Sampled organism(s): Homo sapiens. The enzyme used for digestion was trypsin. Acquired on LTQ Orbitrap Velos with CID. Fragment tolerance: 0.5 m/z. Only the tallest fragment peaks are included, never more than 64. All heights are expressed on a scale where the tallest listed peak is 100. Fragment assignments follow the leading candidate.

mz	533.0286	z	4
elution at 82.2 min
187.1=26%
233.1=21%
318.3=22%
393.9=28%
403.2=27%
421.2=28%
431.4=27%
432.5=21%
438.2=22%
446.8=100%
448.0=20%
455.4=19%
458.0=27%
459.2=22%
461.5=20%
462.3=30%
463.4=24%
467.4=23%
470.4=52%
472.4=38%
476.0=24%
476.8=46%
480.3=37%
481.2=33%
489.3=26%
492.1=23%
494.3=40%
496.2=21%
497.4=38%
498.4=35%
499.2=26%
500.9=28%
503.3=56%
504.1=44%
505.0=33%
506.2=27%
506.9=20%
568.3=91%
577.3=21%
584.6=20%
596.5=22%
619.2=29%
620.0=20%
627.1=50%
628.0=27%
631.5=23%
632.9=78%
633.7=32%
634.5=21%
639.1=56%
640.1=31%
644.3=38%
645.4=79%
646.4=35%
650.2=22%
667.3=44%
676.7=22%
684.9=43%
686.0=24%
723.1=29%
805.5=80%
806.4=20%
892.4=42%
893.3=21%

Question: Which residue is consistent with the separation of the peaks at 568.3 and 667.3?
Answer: Gap 99.0: valine (V), residue mass 99.1.

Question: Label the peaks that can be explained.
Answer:
y4: 568.3
y5 +V: 667.3
y7 +PQ: 892.4
y7 2+: 446.8
y8 2+ +L: 503.3
y15 3+: 639.1
b10 2+: 619.2
a2: 187.1
y7 isotope: 893.3

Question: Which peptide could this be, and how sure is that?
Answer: {"TLEHLEHTYLPQVSHYR(+6.02)": "99%"}

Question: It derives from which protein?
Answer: Exocyst complex component 6B (EXOC6B, Q9Y2D4), residues 162 to 178.